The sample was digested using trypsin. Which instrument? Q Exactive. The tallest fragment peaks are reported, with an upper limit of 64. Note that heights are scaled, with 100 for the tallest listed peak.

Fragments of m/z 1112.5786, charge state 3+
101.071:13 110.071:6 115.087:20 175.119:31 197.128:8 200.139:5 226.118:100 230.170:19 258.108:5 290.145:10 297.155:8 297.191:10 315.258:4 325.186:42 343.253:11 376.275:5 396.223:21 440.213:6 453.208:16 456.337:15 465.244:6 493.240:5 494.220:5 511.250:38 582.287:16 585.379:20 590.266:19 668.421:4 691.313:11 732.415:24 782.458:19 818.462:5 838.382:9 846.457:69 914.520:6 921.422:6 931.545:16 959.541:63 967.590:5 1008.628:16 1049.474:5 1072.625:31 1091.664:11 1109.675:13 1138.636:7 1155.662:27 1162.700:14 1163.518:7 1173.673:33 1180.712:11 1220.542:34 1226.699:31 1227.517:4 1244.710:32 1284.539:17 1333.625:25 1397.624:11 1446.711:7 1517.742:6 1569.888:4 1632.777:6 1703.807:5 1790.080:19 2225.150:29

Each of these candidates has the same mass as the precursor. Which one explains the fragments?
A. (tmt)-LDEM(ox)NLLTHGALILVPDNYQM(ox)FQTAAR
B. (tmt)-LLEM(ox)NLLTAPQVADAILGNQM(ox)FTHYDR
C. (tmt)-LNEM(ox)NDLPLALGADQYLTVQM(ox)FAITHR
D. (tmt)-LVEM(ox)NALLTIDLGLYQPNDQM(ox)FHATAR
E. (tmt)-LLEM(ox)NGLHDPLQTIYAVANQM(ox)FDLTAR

B, that is, (tmt)-LLEM(ox)NLLTAPQVADAILGNQM(ox)FTHYDR.

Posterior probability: 90%
Marked peaks:
* 101.071 = Q immonium
* 110.071 = H immonium
* 175.119 = y(1)
* 226.118 = internal PQ
* 230.170 = tag ion
* 258.108 = internal ADA
* 290.145 = y(2)
* 297.155 = internal APQ
* 315.258 = a(1)
* 325.186 = internal PQV
* 343.253 = b(1)
* 396.223 = internal APQV
* 453.208 = y(3)
* 456.337 = b(2)
* 511.250 = internal PQVAD
* 582.287 = internal PQVADA
* 585.379 = b(3)
* 590.266 = y(4)
* 668.421 = b(4)-CH4SO
* 691.313 = y(5)
* 732.415 = b(4)
* 782.458 = b(5)-CH4SO
* 818.462 = a(5)
* 838.382 = y(6)
* 846.457 = b(5)
* 921.422 = y(7)-CH4SO
* 931.545 = a(6)
* 959.541 = b(6)
* 1008.628 = b(7)-CH4SO
* 1049.474 = y(8)-CH4SO
* 1072.625 = b(7)
* 1109.675 = b(8)-CH4SO
* 1155.662 = b(8)-H2O
* 1163.518 = y(9)-CH4SO
* 1173.673 = b(8)
* 1180.712 = b(9)-CH4SO
* 1220.542 = y(10)-CH4SO
* 1226.699 = b(9)-H2O
* 1227.517 = y(9)
* 1244.710 = b(9)
* 1284.539 = y(10)
* 1333.625 = y(11)-CH4SO
* 1397.624 = y(11)
* 1446.711 = y(12)-CH4SO
* 1517.742 = y(13)-CH4SO
* 1632.777 = y(14)-CH4SO
* 1703.807 = y(15)-CH4SO